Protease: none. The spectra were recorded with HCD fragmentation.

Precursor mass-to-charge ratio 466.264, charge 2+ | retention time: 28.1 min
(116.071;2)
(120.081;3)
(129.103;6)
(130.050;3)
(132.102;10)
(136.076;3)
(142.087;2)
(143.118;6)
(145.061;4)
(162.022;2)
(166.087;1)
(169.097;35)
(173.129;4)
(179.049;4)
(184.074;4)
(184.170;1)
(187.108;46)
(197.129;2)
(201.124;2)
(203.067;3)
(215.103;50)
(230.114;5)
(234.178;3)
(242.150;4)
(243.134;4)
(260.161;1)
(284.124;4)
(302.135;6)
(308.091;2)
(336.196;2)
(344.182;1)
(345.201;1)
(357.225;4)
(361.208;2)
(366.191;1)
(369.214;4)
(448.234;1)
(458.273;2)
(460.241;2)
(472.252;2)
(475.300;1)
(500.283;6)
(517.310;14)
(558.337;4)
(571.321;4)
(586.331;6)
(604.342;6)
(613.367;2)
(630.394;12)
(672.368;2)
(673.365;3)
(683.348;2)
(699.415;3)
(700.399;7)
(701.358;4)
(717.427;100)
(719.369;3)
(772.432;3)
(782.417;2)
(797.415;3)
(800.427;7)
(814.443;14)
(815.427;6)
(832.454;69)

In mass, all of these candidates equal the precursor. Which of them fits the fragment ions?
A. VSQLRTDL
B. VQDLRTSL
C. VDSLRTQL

(C)
The number of matched b and y ions is 4 for A, 3 for B and 12 for C.

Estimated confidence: confident, 99%
Assigned peaks:
132.102 → y1
173.129 → internal SL-28
187.108 → a2
201.124 → internal SL
203.067 → internal DS
215.103 → b2
230.114 → internal TQ
242.150 → y2-18
243.134 → y2-17
260.161 → y2
284.124 → b3-18
302.135 → b3
344.182 → y3-17
357.225 → internal SLR
361.208 → y3
458.273 → internal SLRT
472.252 → internal DSLR
500.283 → y4-17
517.310 → y4
571.321 → b5
613.367 → y5-17
630.394 → y5
672.368 → b6
699.415 → y6-18
700.399 → y6-17
717.427 → y6
772.432 → a7
782.417 → b7-18
800.427 → b7
814.443 → y7-18
815.427 → y7-17
832.454 → y7